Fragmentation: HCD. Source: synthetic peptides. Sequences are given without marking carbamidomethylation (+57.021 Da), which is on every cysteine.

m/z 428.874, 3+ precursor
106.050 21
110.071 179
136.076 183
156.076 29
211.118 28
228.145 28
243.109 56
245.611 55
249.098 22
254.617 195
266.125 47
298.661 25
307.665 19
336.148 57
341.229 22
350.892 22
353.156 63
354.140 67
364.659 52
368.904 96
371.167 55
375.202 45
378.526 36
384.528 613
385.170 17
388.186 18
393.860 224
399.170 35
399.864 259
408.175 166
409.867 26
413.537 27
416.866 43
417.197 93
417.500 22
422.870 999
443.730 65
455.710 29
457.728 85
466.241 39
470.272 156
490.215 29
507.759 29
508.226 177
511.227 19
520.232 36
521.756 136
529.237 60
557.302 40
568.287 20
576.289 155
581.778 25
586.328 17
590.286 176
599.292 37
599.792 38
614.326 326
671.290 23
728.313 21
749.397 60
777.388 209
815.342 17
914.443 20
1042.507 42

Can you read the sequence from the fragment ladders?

At charge 3+, a precursor m/z of 428.874 gives a neutral mass of 1283.600 Da.

Starting from water plus a proton (19.018), the y series reads from the C-terminus:
y1 106.050: +87.032 = S
y2 243.109: +137.059 = H
y3 371.167: +128.058 = Q
y4 508.226: +137.059 = H
y5 671.290: +163.064 = Y
y6 728.313: +57.023 = G
y7 815.342: +87.029 = S
Remainder from the last y ion to MH+: 469.27 = an unassigned stretch

b ions read from the N-terminal end; the starting point is a proton (1.007):
b2 228.145: +227.138 = a gap consistent with A + R, or L/I + N, or Q + V
b3 341.229: +113.084 = L/I
b4 470.272: +129.043 = E
b5 557.302: +87.030 = S
b6 614.326: +57.024 = G
b7 777.388: +163.062 = Y
b8 914.443: +137.055 = H
b9 1042.507: +128.064 = Q
The whole peptide (MH+ - H2O) lies 224.09 above the last b ion, matching a gap consistent with H + S

Together the steps give [227.138 Da]LESGYHQHS, with each open stretch written as its mass. L is written for L/I.

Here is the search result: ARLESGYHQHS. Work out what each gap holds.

AR accounts for the 227.138 gap (calc. 227.138).
The peptide's calculated mass is 1283.601 Da.

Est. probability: 99%
Annotation:
m/z 106.05: y1
m/z 243.11: y2
m/z 371.17: y3
m/z 508.23: y4
m/z 254.62: y4^2
m/z 671.29: y5
m/z 336.15: y5^2
m/z 728.31: y6
m/z 364.66: y6^2
m/z 815.34: y7
m/z 408.18: y7^2
m/z 529.24: y9^2
m/z 228.15: b2
m/z 341.23: b3
m/z 470.27: b4
m/z 557.30: b5
m/z 614.33: b6
m/z 307.67: b6^2
m/z 777.39: b7
m/z 914.44: b8
m/z 457.73: b8^2
m/z 1042.51: b9
m/z 521.76: b9^2
m/z 590.29: b10^2
m/z 353.16: y3-H2O
m/z 354.14: y3-NH3
m/z 490.22: y4-H2O
m/z 245.61: y4-H2O^2
m/z 399.17: y7-H2O^2
m/z 520.23: y9-H2O^2
m/z 211.12: b2-NH3
m/z 298.66: b6-H2O^2
m/z 581.78: b10-NH3^2
m/z 586.33: a6
m/z 749.40: a7
m/z 422.87: p-H2O^3
m/z 266.13: int(HQ)
m/z 110.07: Imm-H
m/z 136.08: Imm-Y